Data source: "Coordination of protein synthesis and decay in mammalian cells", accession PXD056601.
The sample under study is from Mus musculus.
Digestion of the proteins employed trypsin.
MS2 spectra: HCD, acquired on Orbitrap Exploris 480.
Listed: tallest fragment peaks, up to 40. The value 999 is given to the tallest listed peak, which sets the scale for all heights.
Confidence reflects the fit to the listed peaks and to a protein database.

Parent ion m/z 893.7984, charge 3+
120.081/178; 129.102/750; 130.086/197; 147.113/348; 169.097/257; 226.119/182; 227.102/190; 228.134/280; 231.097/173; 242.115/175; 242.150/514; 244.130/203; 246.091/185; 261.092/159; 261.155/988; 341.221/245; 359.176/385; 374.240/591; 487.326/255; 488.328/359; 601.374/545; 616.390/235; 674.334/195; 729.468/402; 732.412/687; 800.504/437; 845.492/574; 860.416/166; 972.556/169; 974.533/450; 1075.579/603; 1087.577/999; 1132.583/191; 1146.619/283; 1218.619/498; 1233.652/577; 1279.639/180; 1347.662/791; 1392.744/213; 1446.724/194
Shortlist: {"KLFVQLAGDDMEVSATELMNILNK": "99%"}
Chemical formula: C117H195N29O38S2
Calculated monoisotopic mass: 2678.3659 Da
Error: +2.8 ppm
From protein: Calpain small subunit 1 (Capns1, O88456)
Protein positions: 103-126
Protein's organism: Mus musculus
Order not fixed by the main ion series: K1-V4, Q5-L6, G8-D9
What each peak is:
1087.58 → b10
261.16 → y2
1347.66 → b12
129.10 → y1-H2O
732.41 → y6
1075.58 → y9
374.24 → y3
1233.65 → y11
845.49 → y7
601.37 → y5
242.15 → int QL
1218.62 → b11
974.53 → y8
800.50 → b7
729.47 → b6
359.18 → int LMN
488.33 → b4
147.11 → y1
1146.62 → y10
228.13 → int VQ
487.33 → y4
341.22 → int VQL
244.13 → y2-NH3
130.09 → y1-NH3
674.33 → b12(2+)
1446.72 → b13
246.09 → int MN
120.08 → immonium F
231.10 → int TE
972.56 → b9
261.09 → int ME